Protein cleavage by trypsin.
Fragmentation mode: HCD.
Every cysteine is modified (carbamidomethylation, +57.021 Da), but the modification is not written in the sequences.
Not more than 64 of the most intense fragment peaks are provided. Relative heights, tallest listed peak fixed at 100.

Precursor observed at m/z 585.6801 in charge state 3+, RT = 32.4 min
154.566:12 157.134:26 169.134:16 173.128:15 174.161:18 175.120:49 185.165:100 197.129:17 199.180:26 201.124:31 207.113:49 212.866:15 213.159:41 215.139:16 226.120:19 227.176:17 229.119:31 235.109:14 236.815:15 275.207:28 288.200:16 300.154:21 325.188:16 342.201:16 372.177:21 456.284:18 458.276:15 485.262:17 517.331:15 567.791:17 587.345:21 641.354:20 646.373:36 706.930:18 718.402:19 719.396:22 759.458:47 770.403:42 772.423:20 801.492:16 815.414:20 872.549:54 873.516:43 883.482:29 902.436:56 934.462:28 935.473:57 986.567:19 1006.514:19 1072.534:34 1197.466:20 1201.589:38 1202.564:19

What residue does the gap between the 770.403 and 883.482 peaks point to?
Taking the difference yields 113.079, in agreement with leucine or isoleucine (L/I), residue mass 113.084.

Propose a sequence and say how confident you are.
DKVIGQEIIIEEIKK
Chance of being right: 0.99

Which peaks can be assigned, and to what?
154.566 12 n/a
157.134 26 n/a
169.134 16 n/a
173.128 15 n/a
174.161 18 n/a
175.120 49 n/a
185.165 100 n/a
197.129 17 n/a
199.180 26 n/a
201.124 31 n/a
207.113 49 n/a
212.866 15 n/a
213.159 41 n/a
215.139 16 n/a
226.120 19 b2-18
227.176 17 n/a
229.119 31 n/a
235.109 14 n/a
236.815 15 n/a
275.207 28 y2
288.200 16 n/a
300.154 21 n/a
325.188 16 b3-18
342.201 16 n/a
372.177 21 IEE internal
456.284 18 b4
458.276 15 n/a
485.262 17 IIEE internal
517.331 15 y4
567.791 17 n/a
587.345 21 n/a
641.354 20 b6
646.373 36 y5
706.930 18 y12(2+)
718.402 19 n/a
719.396 22 n/a
759.458 47 y6
770.403 42 b7
772.423 20 n/a
801.492 16 n/a
815.414 20 n/a
872.549 54 y7
873.516 43 n/a
883.482 29 b8
902.436 56 n/a
934.462 28 n/a
935.473 57 n/a
986.567 19 n/a
1006.514 19 n/a
1072.534 34 n/a
1197.466 20 n/a
1201.589 38 n/a
1202.564 19 n/a

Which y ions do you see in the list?
y2, y4, y5, y6, y7 and y12.

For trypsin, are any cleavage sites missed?
2, C-terminal to K2 and K14.

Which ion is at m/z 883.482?
m/z 883.482 = b8; the first 8 residues (DKVIGQEI), charge 1+.